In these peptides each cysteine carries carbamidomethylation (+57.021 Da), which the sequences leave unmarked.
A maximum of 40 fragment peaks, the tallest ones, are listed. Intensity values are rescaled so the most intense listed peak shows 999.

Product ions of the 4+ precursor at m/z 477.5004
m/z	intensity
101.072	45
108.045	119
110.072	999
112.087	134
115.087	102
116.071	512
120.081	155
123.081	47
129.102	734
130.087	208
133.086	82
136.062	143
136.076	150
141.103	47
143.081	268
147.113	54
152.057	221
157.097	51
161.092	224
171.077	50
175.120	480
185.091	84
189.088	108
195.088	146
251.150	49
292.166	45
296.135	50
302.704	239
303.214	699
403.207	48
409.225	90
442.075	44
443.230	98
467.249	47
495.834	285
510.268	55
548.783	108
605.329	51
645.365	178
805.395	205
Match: STTTGHLIYKCGGIDKR
Estimated probability: 99%
Modified residues: only the fixed ones
Elemental formula: C81H135N25O26S
Error: -0.3 ppm
Intensity explained: 51%
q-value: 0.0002
Taxon: Neurospora crassa
Peak assignments:
101.072	45	unassigned
108.045	119	unassigned
110.072	999	Imm-H
112.087	134	Imm-R-NH3
115.087	102	unassigned
116.071	512	unassigned
120.081	155	unassigned
123.081	47	unassigned
129.102	734	unassigned
130.087	208	unassigned
133.086	82	unassigned
136.062	143	unassigned
136.076	150	Imm-Y
141.103	47	unassigned
143.081	268	unassigned
147.113	54	unassigned
152.057	221	unassigned
157.097	51	unassigned
161.092	224	a2
171.077	50	b2-H2O
175.120	480	y1
185.091	84	unassigned
189.088	108	b2
195.088	146	int GH
251.150	49	int HL
292.166	45	int YK
296.135	50	int TGH
302.704	239	unassigned
303.214	699	y2
403.207	48	y7 2+
409.225	90	unassigned
442.075	44	unassigned
443.230	98	unassigned
467.249	47	y8 2+
495.834	285	unassigned
510.268	55	unassigned
548.783	108	y9 2+
605.329	51	y10 2+
645.365	178	y6
805.395	205	y7

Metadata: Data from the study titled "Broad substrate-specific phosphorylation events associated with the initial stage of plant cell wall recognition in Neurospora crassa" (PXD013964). Sample species: Neurospora crassa. Sample details: strain: FGSC 2489; genotype: wild type; medium: Vogel's salts, pre-grown on 2% sucrose; treatment: D-xylose; dose: 2 mM; time: 2 minute; extract: IMAC phosphopeptide enrichment. The enzyme used for digestion was trypsin. Note that the instrument was Q Exactive.